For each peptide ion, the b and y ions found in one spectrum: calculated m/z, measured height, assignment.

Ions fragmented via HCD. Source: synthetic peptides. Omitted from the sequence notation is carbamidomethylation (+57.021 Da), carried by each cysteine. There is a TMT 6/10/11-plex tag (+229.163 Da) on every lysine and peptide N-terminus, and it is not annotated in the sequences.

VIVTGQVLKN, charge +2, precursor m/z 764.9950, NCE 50
329.239=100% = b1 | 442.323=61% = b2 | 490.319=17% = y2 | 541.391=29% = b3 | 603.403=12% = y3 | 642.439=13% = b4 | 699.460=10% = b5 | 702.471=5% = y4
827.519=25% = b6 | 887.551=3% = y6 | 926.587=11% = b7 | 988.599=6% = y7 | 1039.671=4% = b8 | 1087.667=3% = y8

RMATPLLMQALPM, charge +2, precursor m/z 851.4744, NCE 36
247.111=57% = y2 | 360.195=3% = y3 | 386.271=2% = b1 | 450.270=11% = b6^2+ | 506.812=33% = b7^2+ | 572.333=32% = b8^2+ | 636.362=100% = b9^2+ | 671.880=49% = b10^2+
689.397=3% = b4 | 728.422=4% = b11^2+ | 899.533=5% = b6 | 1012.617=9% = b7 | 1143.658=9% = b8 | 1271.717=2% = b9 | 1342.754=6% = b10 | 1455.838=3% = b11

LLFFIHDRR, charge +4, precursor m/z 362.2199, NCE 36
166.114=8% = y2^2+ | 175.119=37% = y1 | 223.627=2% = y3^2+ | 292.157=19% = y4^2+ | 331.220=14% = y2 | 343.254=100% = b1 | 348.699=18% = y5^2+ | 422.233=24% = y6^2+
446.247=1% = y3 | 456.338=58% = b2 | 495.767=4% = y7^2+ | 583.306=2% = y4 | 603.407=8% = b3 | 750.475=1% = b4

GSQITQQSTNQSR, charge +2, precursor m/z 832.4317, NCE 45
175.119=39% = y1 | 262.151=13% = y2 | 287.192=25% = b1 | 374.224=37% = b2 | 390.210=7% = y3 | 502.282=100% = b3 | 504.252=8% = y4 | 605.300=6% = y5
615.366=43% = b4 | 692.332=8% = y6 | 716.414=24% = b5 | 820.391=5% = y7 | 844.473=16% = b6 | 948.449=5% = y8 | 972.531=5% = b7 | 1049.497=8% = y9
1059.563=2% = b8 | 1162.581=3% = y10 | 1377.672=1% = y12

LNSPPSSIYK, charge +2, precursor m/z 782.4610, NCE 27
343.254=48% = b1 | 376.276=32% = y1 | 457.297=42% = b2 | 510.800=32% = y7^2+ | 539.339=26% = y2 | 544.329=100% = b3 | 554.316=5% = y8^2+ | 641.382=5% = b4
652.423=6% = y3 | 739.455=9% = y4 | 825.467=5% = b6 | 912.499=9% = b7 | 923.540=21% = y6 | 1020.593=81% = y7 | 1025.583=14% = b8 | 1107.625=22% = y8
1188.646=13% = b9 | 1221.668=34% = y9

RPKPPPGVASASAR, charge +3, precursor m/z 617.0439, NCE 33
175.119=56% = y1 | 386.271=69% = b1 | 420.795=64% = b3^2+ | 456.749=15% = y10^2+ | 469.321=34% = b4^2+ | 491.257=13% = y5 | 505.275=20% = y11^2+ | 517.847=20% = b5^2+
562.294=20% = y6 | 594.885=26% = b7^2+ | 644.419=26% = b8^2+ | 679.937=26% = b9^2+ | 718.384=15% = y8 | 723.453=24% = b10^2+ | 732.430=100% = y13^2+ | 758.972=23% = b11^2+
802.488=37% = b12^2+ | 815.437=39% = y9 | 838.006=53% = b13^2+ | 840.582=9% = b3 | 912.490=29% = y10 | 1009.543=52% = y11